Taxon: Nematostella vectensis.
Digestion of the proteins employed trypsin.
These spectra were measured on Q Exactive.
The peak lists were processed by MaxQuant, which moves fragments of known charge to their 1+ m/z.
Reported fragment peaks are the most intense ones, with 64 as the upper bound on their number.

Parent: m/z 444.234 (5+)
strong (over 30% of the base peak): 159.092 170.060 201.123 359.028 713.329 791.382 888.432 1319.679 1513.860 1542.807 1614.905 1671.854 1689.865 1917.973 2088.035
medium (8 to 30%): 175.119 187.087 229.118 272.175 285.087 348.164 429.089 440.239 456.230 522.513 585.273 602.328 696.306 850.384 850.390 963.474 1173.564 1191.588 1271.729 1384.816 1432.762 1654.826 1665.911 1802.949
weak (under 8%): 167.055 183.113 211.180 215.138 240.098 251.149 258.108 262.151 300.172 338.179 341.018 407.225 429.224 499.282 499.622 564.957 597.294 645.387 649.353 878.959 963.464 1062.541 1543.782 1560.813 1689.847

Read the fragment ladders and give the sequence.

The precursor appears at m/z 444.234 with charge 5+; its neutral mass is 2216.134 Da.

Reading from the C-terminal end, the y series starts at water plus a proton (19.018):
y1 175.119: +156.101 = R
y2 262.151: +87.032 = S
y4 456.230: +194.079 = possibly G + H
y5 585.273: +129.043 = E
y6 713.329: +128.056 = Q
y7 850.390: +137.061 = H
y8 963.474: +113.084 = L/I
y9 1062.541: +99.067 = V
y10 1191.588: +129.047 = E
y11 1319.679: +128.091 = K
y12 1432.762: +113.083 = L/I
y13 1560.813: +128.051 = Q
y14 1689.865: +129.052 = E
y15 1802.949: +113.084 = L/I
y16 1917.973: +115.024 = D
Remaining mass between the last y ion and MH+: 299.17 = possibly L/I + W

Putting the steps together: [299.17 Da]DLEQLKEVLHQE[194.079 Da]SR. This is not a full sequence. Leu and Ile weigh the same, so both are written L.

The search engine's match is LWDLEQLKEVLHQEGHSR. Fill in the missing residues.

The gap of 299.17 is LW, calculated 299.163.
The gap of 194.079 is GH, calculated 194.080.
Its calculated mass is 2216.134 Da, and the precursor gives 2216.134.

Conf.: secure, 99%
Ions assigned: 175.119 [y1]; 262.151 [y2]; 456.230 [y4]; 585.273 [y5]; 713.329 [y6]; 850.390 [y7]; 963.474 [y8]; 1062.541 [y9]; 1191.588 [y10]; 1319.679 [y11]; 1432.762 [y12]; 1560.813 [y13]; 1689.865 [y14]; 1802.949 [y15]; 1917.973 [y16]; 300.172 [b2]; 696.306 [y6-NH3]; 348.164 [y6-H2O^2]; 1173.564 [y10-H2O]; 1542.807 [y13-H2O]; 1543.782 [y13-NH3]; 1671.854 [y14-H2O]; 272.175 [a2]; 201.123 [internal DL-CO]; 229.118 [internal DL]; 240.098 [internal EQ-H2O]; 251.149 [internal LH]; 258.108 [internal EQ]; 159.092 [imm W]